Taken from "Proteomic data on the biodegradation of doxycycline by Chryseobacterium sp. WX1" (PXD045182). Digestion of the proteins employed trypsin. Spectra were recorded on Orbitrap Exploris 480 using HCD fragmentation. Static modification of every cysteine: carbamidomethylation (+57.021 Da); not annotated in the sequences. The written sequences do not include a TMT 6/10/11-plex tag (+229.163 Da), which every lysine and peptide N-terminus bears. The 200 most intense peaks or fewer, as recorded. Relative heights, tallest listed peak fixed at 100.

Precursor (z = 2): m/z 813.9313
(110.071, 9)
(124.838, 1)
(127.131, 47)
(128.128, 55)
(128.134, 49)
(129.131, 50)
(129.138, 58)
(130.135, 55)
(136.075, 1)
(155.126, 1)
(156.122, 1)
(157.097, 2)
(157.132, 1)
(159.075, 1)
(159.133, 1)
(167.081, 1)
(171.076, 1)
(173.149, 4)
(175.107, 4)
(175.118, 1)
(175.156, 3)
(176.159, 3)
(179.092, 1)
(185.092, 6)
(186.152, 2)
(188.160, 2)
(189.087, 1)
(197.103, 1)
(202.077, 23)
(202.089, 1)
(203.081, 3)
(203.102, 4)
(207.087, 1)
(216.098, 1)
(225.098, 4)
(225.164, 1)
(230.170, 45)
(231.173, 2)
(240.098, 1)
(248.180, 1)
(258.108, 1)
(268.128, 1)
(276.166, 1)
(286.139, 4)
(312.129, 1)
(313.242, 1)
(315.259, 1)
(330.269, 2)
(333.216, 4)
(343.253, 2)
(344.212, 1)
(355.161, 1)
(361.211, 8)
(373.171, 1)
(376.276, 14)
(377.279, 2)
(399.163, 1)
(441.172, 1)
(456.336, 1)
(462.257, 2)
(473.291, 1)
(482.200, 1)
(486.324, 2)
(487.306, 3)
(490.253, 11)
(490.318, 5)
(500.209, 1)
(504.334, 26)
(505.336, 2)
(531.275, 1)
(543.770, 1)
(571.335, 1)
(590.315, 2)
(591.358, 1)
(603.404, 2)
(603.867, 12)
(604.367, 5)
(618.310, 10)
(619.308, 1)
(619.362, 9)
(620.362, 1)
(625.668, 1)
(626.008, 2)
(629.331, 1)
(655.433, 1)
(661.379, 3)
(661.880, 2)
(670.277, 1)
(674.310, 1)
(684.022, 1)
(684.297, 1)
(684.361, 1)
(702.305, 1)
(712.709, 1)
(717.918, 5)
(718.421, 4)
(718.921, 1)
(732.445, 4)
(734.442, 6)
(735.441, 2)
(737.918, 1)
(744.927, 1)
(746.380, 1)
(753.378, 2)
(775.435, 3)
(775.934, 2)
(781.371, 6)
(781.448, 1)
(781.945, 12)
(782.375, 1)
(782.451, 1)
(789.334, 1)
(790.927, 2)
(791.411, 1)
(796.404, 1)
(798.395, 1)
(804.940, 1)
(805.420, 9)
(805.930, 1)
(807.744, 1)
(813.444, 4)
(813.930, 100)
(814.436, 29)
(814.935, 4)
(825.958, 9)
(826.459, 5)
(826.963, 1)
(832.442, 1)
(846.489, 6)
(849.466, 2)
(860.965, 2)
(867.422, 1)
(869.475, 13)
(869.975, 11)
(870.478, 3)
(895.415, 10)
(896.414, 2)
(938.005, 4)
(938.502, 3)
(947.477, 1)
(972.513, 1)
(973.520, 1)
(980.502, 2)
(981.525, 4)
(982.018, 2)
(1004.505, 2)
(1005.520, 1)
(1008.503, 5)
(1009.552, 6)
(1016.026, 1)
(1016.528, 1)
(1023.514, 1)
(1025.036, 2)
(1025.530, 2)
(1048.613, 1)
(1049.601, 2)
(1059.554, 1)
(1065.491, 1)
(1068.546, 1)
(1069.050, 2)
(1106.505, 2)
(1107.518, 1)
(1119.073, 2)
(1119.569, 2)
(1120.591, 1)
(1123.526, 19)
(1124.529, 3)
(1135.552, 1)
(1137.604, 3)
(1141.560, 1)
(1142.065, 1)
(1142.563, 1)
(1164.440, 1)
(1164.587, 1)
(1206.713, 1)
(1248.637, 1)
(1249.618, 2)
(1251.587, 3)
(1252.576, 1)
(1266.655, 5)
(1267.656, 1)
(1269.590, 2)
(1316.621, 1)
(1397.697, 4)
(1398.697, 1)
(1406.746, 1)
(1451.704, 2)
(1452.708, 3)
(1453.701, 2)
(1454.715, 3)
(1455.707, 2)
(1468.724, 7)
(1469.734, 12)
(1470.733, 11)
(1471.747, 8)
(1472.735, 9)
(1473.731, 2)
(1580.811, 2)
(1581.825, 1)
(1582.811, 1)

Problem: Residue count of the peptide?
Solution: The peptide has 9 residues.

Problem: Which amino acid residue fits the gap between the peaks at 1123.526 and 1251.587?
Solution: Observed 128.061, residue mass 128.059, matched to glutamine (Q).

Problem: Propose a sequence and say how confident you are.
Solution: MEQYNIDQK 0.99

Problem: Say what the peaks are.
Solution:
reporter	127.131
reporter	128.128
reporter	128.134
reporter	129.131
reporter	129.138
reporter	130.135
immonium Y	136.075
cleaved tag	230.170
cleaved tag isotope	231.173
a1	333.216
b1	361.211
y1	376.276
y1 isotope	377.279
a2	462.257
y2-H2O	486.324
y2-NH3	487.306
b2	490.253
y2	504.334
y2 isotope	505.336
a3	590.315
b3	618.310
b3 isotope	619.308
y3	619.362
y3 isotope	620.362
y4	732.445
a4	753.378
b4	781.371
b4 isotope	782.375
precursor-NH3 2+	805.420
precursor 2+	813.930
precursor 2+ isotope	814.436
precursor 2+ 2nd isotope	814.935
y5	846.489
a5	867.422
b5	895.415
b5 isotope	896.414
a6	980.502
b6	1008.503
y6	1009.552
b7-NH3	1106.505
b7-NH3 isotope	1107.518
y7-NH3	1120.591
b7	1123.526
b7 isotope	1124.529
y7	1137.604
y8-H2O	1248.637
y8-NH3	1249.618
b8	1251.587
y8	1266.655
y8 isotope	1267.656

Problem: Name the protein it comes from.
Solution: Glutamate dehydrogenase (EG352_15625, A0A1Z3W798, Chryseobacterium indologenes), residues 1 to 9; it is shared, with other genes numbering 3.

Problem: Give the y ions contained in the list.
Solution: y1, y2, y3, y4, y5, y6, y7 and y8.